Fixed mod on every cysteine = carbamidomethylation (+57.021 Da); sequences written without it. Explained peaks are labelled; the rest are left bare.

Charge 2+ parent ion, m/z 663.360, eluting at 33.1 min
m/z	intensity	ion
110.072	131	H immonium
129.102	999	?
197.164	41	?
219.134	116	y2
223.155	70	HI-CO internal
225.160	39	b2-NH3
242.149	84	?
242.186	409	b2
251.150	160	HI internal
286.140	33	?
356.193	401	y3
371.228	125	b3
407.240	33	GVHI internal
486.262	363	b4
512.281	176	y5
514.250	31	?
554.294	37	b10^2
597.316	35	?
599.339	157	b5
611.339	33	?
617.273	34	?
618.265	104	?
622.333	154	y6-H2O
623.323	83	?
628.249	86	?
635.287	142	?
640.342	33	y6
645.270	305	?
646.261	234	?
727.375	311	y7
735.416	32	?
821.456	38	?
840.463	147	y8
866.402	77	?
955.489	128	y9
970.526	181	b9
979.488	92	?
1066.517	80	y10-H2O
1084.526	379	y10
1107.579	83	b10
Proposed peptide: LKEDISQGVHIS, fairly high, 90%
Formula: C57H96N16O20
Calculated monoisotopic mass: 1324.6987 Da
Cleavages seen: 8 of 11
Observed mass: 1324.705 Da
Order taken from the database: L1-K2, G8-V9, I11-S12

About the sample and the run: Sample source (organism): Homo sapiens. Method used for fragmentation: HCD.